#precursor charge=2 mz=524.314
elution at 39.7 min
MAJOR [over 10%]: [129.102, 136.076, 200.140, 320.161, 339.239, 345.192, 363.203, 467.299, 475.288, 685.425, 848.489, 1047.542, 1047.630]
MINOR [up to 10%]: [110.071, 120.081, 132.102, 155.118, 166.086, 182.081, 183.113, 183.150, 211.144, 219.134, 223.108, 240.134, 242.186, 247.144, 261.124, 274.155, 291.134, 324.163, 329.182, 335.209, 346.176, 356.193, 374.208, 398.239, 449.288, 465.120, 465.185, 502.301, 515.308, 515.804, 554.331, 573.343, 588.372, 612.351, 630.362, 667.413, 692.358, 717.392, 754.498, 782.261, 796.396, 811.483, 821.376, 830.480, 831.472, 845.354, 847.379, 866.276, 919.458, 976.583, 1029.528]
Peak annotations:
y1 +L	132.102
y2 +S	219.134
y4 +KQ	475.288
y5 +I	588.372
y6 +P	685.425
y7 +Y	848.489
y8 +K	976.583
b2 +AK	200.140
b3 +Y	363.203
b5 +PI	573.343
y3-H2O	329.182
y6-H2O	667.413
y7-H2O	830.480
b2-NH3	183.113
b3-H2O	345.192
b3-NH3	346.176
b7-H2O	811.483
a3	335.209
parent-H2O++	515.308
parent-NH3++	515.804
int. PI-CO	183.150
int. PI	211.144
int. IK	242.186
int. YP	261.124
int. PIK	339.239
int. YPI	374.208
int. PIKQ	467.299
int. KYPI	502.301
int. PIKQS	554.331
imm(Y)	136.076
Putative IDs:
  AKYPIKQSL 99%
Calculated mass: 1046.6124 Da | Bonds covered: 7 of 8 | Protein: V-type proton ATPase subunit C 1 (ATP6V1C1, P21283) | Location: 110-118 | Taxon: Homo sapiens | Precursor neutral mass: 1046.613 Da | Stretches of unproven order: K6-Q7

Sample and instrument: The sample originates from Homo sapiens. Recorded for this sample: material: primary tumor tissue (colon); clinical group: colorectal adenocarcinoma; extract: HLA class I peptides (W6/32 immunoprecipitation). Enzyme field: none; sample not digested. Which instrument? Orbitrap Ascend.